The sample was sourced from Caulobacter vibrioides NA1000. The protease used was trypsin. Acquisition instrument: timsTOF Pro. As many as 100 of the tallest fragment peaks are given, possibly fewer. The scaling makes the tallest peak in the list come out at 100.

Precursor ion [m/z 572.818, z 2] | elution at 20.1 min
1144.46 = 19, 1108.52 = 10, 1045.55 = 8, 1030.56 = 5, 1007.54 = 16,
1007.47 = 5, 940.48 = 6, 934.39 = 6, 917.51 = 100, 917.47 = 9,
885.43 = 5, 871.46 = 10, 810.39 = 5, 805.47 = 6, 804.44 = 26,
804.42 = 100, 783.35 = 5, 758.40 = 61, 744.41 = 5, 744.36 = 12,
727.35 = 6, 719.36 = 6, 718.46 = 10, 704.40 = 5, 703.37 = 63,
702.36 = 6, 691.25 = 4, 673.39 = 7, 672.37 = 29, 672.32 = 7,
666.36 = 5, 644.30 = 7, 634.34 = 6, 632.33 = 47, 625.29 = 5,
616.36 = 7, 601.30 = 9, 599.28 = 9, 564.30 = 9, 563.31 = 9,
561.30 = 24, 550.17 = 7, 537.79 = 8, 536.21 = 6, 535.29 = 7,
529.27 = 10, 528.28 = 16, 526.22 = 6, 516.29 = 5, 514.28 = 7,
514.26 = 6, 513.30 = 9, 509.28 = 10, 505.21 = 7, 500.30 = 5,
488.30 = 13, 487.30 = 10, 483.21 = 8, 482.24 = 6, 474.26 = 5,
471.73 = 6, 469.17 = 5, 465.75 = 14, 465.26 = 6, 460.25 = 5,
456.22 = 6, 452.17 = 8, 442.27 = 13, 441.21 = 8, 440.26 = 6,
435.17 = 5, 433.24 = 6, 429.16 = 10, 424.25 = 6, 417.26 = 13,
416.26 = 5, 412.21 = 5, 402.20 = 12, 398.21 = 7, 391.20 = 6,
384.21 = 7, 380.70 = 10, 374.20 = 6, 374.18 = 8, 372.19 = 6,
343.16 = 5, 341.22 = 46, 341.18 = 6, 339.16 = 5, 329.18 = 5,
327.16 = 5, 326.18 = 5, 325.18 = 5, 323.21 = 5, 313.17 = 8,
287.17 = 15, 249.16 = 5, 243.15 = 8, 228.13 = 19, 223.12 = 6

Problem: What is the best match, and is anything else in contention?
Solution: VQITAAGAAGSAK
Confidence: almost certain, 99%

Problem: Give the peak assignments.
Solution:
  228.13 b2
  287.17 y3-H2O
  323.21 b3-H2O
  341.22 b3
  424.25 b4-H2O
  433.24 y5
  442.27 b4
  513.30 b5
  514.28 y12-H2O++
  561.30 y7
  564.30 parent-NH3++
  632.33 y8
  703.37 y9
  804.42 y10
  917.51 y11
  1045.55 y12